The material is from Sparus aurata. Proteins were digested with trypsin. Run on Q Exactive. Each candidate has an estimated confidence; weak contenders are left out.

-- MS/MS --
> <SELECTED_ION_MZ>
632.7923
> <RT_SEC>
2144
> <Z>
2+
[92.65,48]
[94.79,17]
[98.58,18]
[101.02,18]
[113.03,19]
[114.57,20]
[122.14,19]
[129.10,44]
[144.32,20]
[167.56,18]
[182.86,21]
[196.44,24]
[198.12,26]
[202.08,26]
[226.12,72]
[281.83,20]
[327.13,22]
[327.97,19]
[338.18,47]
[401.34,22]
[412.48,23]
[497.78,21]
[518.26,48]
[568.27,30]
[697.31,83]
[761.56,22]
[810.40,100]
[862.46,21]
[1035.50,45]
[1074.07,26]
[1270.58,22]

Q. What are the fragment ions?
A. int(PQ-CO) (198.12) | a2 (202.08) | int(PQ) (226.12) | b3 (327.13) | y2 (338.18) | y8++ (518.26) | b5 (568.27) | b6 (697.31) | y6 (810.40) | y8 (1035.50)

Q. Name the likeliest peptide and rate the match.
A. NDPQLETEYR
Probability correct: 0.99
Could also be: none in contention

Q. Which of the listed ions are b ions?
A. b3, b5 and b6.

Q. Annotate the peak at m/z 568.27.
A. Ion b5 is the peak at m/z 568.27: the first 5 residues (NDPQL), charge 1+.